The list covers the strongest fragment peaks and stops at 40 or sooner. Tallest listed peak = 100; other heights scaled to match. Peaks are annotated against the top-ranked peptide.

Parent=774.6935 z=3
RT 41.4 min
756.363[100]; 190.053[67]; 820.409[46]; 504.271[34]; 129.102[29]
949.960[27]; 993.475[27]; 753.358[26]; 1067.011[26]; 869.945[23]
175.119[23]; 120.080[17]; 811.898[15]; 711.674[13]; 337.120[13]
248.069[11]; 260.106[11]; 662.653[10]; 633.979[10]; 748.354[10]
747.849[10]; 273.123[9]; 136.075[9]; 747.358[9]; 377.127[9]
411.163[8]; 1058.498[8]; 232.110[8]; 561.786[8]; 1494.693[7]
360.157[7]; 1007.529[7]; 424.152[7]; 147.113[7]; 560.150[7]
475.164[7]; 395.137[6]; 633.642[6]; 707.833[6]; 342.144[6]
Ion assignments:
- 175.119: y1 +R
- 1007.529: y8
- 504.271: y8++
- 561.786: y9++ +D
- 707.833: y11++ +YE
- 756.363: y12++ +P
- 820.409: y13++ +K
- 869.945: y14++ +V
- 949.960: y15++ +C[Carbamidomethyl]
- 633.642: y15+++
- 993.475: y16++ +S
- 662.653: y16+++
- 1067.011: y17++ +F
- 711.674: y17+++
- 190.053: b1 +[Acetyl]-M[Oxidation]
- 337.120: b2 +F
- 424.152: b3 +S
- 1494.693: y12-NH3
- 747.358: y12-H2O++
- 747.849: y12-NH3++
- 811.898: y13-NH3++
- 1058.498: y17-NH3++
- 273.123: b2-CH4SO
- 360.157: b3-CH4SO
- 753.358: parent-CH4SO+++
- 232.110: internal C[Carbamidomethyl]V-CO
- 248.069: internal SC[Carbamidomethyl]
- 260.106: internal C[Carbamidomethyl]V
- 377.127: internal FSC[Carbamidomethyl]-H2O
- 395.137: internal FSC[Carbamidomethyl]
- 120.080: immonium F
- 136.075: immonium Y
- 633.979: y15+++ 13C
- 748.354: y12-NH3++ 13C
Potential peptides: {"[Acetyl]-M[Oxidation]FSC[Carbamidomethyl]VKPYEDQNYSALRR": 0.99}
Modifications: acetylation on the N-terminus, oxidation on M1 and carbamidomethylation on C4; Elemental formula: C100H152N28O32S2; Calculated mass: 2321.0569 Da; Intensity explained: 91%; Protein match: Calpain-5 (CAPN5, O15484); Position in protein: 1-18; Organism: Homo sapiens

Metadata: The biological material was derived from Homo sapiens. The sample: clinical group: histologically normal; time: fetal; material: testis; extract: basic reversed-phase peptide fractionation; method: basic reversed-phase fractionation, LTQ Orbitrap Elite; fraction: 12. Enzyme: trypsin. Precursors were fragmented using HCD.